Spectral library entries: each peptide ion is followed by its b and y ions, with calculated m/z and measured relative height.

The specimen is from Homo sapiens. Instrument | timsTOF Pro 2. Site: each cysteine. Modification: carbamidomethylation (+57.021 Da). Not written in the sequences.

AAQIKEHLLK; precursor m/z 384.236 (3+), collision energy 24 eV
260.197 29 y2
271.140 30 b3
373.281 45 y3
384.224 37 b4
384.242 34 y6²⁺
389.714 60 b7²⁺
440.784 49 y7²⁺
504.814 41 y8²⁺
510.340 64 y4
540.332 47 y9²⁺
639.382 35 y5
641.362 12 b6
767.477 100 y6
778.421 15 b7
880.561 46 y7

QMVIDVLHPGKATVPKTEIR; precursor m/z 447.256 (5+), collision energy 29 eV
288.203 41 y2
359.175 30 b3
518.293 100 y4
600.359 32 y11²⁺
646.388 12 y5
648.885 30 y12²⁺
743.441 35 y6
842.509 12 y7
943.557 26 y8
1014.594 27 y9

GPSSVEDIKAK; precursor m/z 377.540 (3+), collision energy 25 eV
230.168 100 y4²⁺
346.245 24 y3
459.329 67 y4
703.398 52 y6
802.467 69 y7
889.499 44 y8

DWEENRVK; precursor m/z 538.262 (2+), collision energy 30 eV
246.181 8 y2
302.114 26 b2
402.282 4 y3
431.156 5 b3
516.325 19 y4
560.199 8 b4
645.368 50 y5
774.410 100 y6
830.343 17 b6
929.411 5 b7
960.490 7 y7

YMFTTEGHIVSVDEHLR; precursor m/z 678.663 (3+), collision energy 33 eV
288.203 32 y2
295.111 17 b2
425.262 37 y3
442.180 24 b3
484.203 28 b8²⁺
543.227 13 b4
554.305 48 y4
602.825 44 y10²⁺
631.336 35 y11²⁺
669.331 42 y5
695.857 27 y12²⁺
746.381 38 y13²⁺
768.400 8 y6
773.317 11 b6
796.905 100 y14²⁺
855.432 62 y7
870.439 84 y15²⁺
935.959 61 y16²⁺
954.500 82 y8
967.398 19 b8
1067.584 64 y9
1204.643 13 y10
1261.665 35 y11
1390.707 20 y12

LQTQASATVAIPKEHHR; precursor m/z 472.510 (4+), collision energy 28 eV
225.122 41 y3²⁺
242.150 25 b2
312.178 24 y2
343.198 61 b3
402.217 73 y6²⁺
449.237 14 y3
458.759 46 y7²⁺
471.256 21 b4
542.293 41 b5
543.812 43 y9²⁺
578.279 27 y4
629.325 34 b6
700.362 23 b7
706.374 25 y5
801.410 27 b8
803.427 100 y6
916.511 25 y7
987.548 51 y8
1086.617 23 y9

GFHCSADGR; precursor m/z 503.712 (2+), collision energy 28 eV
232.140 8 y2
342.156 27 b3
347.167 19 y3
418.204 14 y4
502.187 12 b4
505.237 20 y5
589.219 18 b5
665.267 100 y6
775.283 13 b7
802.326 17 y7

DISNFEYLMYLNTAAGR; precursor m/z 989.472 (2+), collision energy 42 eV
303.178 14 y3
577.262 76 b5
589.305 36 y6
702.389 80 y7
865.453 48 y8
869.368 34 b7
982.452 100 b8
996.493 62 y9
1401.683 58 y12
1548.752 11 y13

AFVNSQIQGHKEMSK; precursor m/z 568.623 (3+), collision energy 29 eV
365.185 63 y3
472.735 49 y8²⁺
494.228 7 y4
529.277 59 y9²⁺
593.306 54 y10²⁺
622.323 29 y5
636.822 35 y11²⁺
693.843 100 y12²⁺
743.378 38 y13²⁺
759.382 20 y6
816.403 18 y7
816.912 14 y14²⁺
944.462 5 y8
945.479 25 b9
1057.546 31 y9